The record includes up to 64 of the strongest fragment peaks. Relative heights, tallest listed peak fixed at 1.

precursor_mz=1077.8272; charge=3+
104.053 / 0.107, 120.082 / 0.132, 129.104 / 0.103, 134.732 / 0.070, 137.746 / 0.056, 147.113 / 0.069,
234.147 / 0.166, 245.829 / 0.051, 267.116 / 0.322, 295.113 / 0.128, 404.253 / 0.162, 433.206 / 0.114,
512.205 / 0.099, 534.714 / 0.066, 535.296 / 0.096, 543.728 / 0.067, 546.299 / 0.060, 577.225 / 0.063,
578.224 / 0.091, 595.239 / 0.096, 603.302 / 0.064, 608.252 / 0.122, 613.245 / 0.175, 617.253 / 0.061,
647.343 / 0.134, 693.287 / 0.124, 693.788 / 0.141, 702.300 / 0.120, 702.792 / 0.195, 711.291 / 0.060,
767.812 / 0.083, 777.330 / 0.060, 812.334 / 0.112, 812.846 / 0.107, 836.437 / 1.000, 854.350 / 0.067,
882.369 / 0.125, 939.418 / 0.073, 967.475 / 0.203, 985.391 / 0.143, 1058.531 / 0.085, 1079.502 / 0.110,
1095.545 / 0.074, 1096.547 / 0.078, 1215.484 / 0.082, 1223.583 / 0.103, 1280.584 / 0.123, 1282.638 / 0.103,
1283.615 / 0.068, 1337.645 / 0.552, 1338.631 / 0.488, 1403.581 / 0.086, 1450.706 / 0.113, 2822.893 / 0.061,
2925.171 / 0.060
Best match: EHGGMTPSGMTFSTMAGTIGGGAQMPGFMGISK (confidence 0.99)
Chemical formula: C136H215N37O44S5
Intensity explained: 60%
Bonds covered: 17 of 32
Peak identities: 836.437 [y8]; 1337.645 [y14]; 967.475 [y9]; 613.245 [b6]; 234.147 [y2]; 404.253 [y4]; 985.391 [b10]; 120.082 [imm F]; 882.369 [b18-H2O 2+]; 608.252 [b12-H2O 2+]; 702.300 [b14-H2O 2+]; 1450.706 [y15]; 812.334 [b16 2+]; 104.053 [imm M]; 129.104 [y1-H2O]; 1223.583 [y12]; 595.239 [b6-H2O]; 535.296 [y5]; 1403.581 [b14-H2O]; 767.812 [b15-H2O 2+]; 1215.484 [b12-H2O]; 1096.547 [y10 iso1]; 1095.545 [y10]; 147.113 [y1]; 854.350 [b9]; 543.728 [b11 2+]; 534.714 [b11-H2O 2+]; 603.302 [y12-H2O 2+]; 617.253 [b12 2+]; 711.291 [b14 2+]

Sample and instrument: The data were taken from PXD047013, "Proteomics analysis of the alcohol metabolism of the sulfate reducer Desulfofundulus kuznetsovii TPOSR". The sample derives from Desulfofundulus sp. TPOSR. Recorded for this sample: strain: TPOSR (DSM 110707); genome: GCF_011393055.1; material: cells; treatment: lactate (20 mM) as electron donor; time: mid-exponential phase. The proteins were cleaved with trypsin. These are HCD spectra acquired on Orbitrap Exploris 480.